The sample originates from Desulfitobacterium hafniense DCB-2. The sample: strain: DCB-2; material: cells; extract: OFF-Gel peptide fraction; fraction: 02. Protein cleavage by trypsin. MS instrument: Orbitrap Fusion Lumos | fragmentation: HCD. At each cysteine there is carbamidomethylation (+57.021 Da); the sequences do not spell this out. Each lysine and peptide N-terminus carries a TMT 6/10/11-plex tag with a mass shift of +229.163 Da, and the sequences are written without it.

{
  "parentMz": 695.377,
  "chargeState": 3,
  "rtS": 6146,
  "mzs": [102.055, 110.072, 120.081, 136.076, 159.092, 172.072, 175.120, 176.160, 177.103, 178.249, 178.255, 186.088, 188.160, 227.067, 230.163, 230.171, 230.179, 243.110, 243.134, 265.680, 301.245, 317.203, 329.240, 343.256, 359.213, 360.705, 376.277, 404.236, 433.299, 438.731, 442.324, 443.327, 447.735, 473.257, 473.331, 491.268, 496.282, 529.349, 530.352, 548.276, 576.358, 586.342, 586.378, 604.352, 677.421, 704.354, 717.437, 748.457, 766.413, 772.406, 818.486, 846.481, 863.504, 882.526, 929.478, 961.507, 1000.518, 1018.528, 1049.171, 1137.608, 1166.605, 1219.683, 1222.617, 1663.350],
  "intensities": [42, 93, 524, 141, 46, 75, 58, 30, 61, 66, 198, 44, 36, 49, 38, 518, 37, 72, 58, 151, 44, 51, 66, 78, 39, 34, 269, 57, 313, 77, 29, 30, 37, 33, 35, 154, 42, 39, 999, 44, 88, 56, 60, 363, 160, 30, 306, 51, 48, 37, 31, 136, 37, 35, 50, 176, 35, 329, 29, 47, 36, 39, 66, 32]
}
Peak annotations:
376.277 → y1
433.299 → y2
530.352 → y3
265.680 → y3++
677.421 → y4
748.457 → y5
317.203 → b1
404.236 → b2
491.268 → b3
604.352 → b4
717.437 → b5
846.481 → b6
961.507 → b7
1018.528 → b8
1222.617 → b10
473.257 → b3-H2O
586.342 → b4-H2O
1000.518 → b8-H2O
576.358 → a4
818.486 → a6
172.072 → GN internal
186.088 → NA internal
243.110 → GNA internal
243.134 → LE internal
102.055 → imm E
120.081 → imm F
230.171 → cleaved tag
Call: SSSLLEDGFGNAFPGK (confidence 0.99)
Mods: only the fixed ones
Share of listed intensity explained: 73%
Bond coverage: 14 of 15
Protein match: Pyruvate phosphate dikinase PEP/pyruvate-binding (Dhaf_1046, B8FZN2)
Species: Desulfitobacterium hafniense
Observed mass: 2083.109 Da
Stretches of unproven order: F9-G10